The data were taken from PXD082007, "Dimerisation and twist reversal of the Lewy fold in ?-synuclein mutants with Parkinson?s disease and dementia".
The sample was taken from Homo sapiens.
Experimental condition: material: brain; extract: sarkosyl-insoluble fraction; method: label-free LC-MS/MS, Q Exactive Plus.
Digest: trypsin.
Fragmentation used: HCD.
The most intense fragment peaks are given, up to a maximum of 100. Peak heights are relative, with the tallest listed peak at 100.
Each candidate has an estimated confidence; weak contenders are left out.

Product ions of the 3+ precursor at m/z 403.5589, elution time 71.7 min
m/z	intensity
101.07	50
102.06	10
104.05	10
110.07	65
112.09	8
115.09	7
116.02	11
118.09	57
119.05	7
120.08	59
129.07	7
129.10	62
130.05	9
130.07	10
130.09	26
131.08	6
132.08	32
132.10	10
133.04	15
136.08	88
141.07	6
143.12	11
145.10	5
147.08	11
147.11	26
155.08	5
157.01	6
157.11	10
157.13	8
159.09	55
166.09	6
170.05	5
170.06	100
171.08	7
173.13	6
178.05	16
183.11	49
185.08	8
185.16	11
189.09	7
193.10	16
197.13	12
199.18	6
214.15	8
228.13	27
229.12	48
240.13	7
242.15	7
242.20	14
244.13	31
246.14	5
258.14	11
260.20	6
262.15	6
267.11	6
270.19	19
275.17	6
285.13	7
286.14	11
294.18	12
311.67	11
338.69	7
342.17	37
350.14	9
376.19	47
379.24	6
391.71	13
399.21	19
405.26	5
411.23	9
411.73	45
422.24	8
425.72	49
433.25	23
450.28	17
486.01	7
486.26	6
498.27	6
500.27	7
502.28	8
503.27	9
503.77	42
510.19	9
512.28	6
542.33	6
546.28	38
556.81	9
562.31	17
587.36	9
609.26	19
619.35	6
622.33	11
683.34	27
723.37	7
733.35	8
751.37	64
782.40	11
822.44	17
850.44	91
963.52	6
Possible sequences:
  KIHAGDEVIQV, secure
Mods: none
Theoretical neutral mass: 1207.6561 Da
Mass error: -1.0 ppm
Explained intensity: 31%
Bonds covered: 7 of 10
Precursor neutral mass: 1207.655 Da
Peak labels: 850.44: b_8, 110.07: imm H, 751.37: b_7, 118.09: y_1, 101.07: imm Q, 425.72: b_8++, 229.12: y_2-NH3, 376.19: b_7++, 228.13: y_2-H2O, 433.25: b_4-NH3, 450.28: b_4, 311.67: b_6++, 622.33: b_6, 102.06: imm E, 723.37: a_7, 963.52: b_9, 379.24: b_3, 246.14: y_2